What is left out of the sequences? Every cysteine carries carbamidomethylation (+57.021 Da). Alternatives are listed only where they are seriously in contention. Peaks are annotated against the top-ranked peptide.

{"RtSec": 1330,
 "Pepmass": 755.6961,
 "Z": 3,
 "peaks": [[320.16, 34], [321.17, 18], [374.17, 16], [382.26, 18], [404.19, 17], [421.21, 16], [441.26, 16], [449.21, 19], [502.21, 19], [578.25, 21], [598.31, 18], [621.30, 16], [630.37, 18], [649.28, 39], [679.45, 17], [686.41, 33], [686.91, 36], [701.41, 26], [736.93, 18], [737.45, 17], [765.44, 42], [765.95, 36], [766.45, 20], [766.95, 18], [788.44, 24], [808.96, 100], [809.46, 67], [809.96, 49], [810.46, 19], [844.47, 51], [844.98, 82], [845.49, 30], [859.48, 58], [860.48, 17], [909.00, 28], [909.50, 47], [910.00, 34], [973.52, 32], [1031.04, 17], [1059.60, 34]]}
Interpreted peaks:
y3 +HER: 441.26
y5 +FL: 701.41
y6 +S: 788.44
y7 +A: 859.48
y9 +SL: 1059.60
y13++: 686.41
y15++ +GT: 765.44
y16++ +S: 808.96
y17++ +A: 844.47
y18++ +E: 909.00
y19++ +E: 973.52
y20++ +D: 1031.04
b3 +GFD: 320.16
b4 +E: 449.21
b5 +E: 578.25
b6 +A: 649.28
a4: 421.21
y14++ or y21+++: 736.93
y7 isotope: 860.48
Likeliest peptide: GFDEEASGTLGAASLASFLHER, secure
Chemical formula: C98H149N27O35 | Theoretical neutral mass: 2264.0709 Da | Mass error: -2.0 ppm | Share of listed intensity explained: 51% | Bonds covered: 12 of 21 | Taxon: Saccharomyces cerevisiae | Neutral mass: 2264.066 Da

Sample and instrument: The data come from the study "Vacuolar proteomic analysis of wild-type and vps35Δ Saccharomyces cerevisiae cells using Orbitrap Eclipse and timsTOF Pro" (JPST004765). Species sampled: Saccharomyces cerevisiae. The sample: strain: BY4741; material: isolated vacuoles; genotype: vps35 deletion; time: stationary phase. For digestion, trypsin was used. MS2 resolution: low (0.5 m/z tolerance).